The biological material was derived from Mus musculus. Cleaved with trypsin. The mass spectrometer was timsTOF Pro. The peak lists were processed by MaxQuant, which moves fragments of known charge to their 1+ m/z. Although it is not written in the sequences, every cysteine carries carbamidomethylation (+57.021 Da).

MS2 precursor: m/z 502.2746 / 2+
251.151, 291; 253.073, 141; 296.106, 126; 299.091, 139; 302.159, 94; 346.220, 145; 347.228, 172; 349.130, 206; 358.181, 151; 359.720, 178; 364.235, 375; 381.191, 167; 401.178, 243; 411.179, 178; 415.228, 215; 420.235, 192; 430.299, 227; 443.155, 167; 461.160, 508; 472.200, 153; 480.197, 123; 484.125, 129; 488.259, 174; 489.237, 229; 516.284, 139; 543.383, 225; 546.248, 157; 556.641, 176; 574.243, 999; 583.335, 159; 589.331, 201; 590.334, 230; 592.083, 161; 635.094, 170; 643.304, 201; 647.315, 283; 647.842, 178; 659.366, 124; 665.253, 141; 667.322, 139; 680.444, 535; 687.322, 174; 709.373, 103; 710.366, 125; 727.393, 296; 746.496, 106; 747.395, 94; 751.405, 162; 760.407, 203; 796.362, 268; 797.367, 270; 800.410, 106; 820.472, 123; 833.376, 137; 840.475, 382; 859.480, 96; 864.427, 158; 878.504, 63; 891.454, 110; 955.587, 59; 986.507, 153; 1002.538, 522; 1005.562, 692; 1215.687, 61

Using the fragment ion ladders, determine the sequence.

The precursor ion at m/z 502.2746 carries charge 2+, so its neutral mass is 1002.535 Da.

The y series is read from the C-terminus and starts from water plus a proton (19.018):
y ion 430.299: +411.281 = an open gap
y ion 543.383: +113.084 = L/I
y ion 680.444: +137.061 = H
y ion 840.475: +160.031 = C(+57.02)
Gap from the last y ion to MH+: 163.07 = Y

b ladder, read from the N-terminal end, beginning with a proton (1.007):
b ion 461.160: +460.153 = an open gap
b ion 574.243: +113.083 = L/I
b ion 687.322: +113.079 = L/I
b ion 800.410: +113.088 = L/I
MH+ less water exceeds the last b ion by 185.12, corresponding to perhaps G + K (order unknown)

Combined: YCHLLL[gap 185.12]. These steps give only the mass of each gap. Leu and Ile weigh the same, so both are written L.

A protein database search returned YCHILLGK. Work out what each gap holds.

GK accounts for the 185.12 gap (calc. 185.116).
Total: 1002.532 Da calculated, 1002.535 Da from the precursor.

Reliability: near certain, 99%
Fragment ions:
296.106 a2
364.235 int HIL
411.179 int CHI
430.299 y4
443.155 b3-H2O
461.160 b3
543.383 y5
546.248 a4
574.243 b4
680.444 y6
687.322 b5
800.410 b6
840.475 y7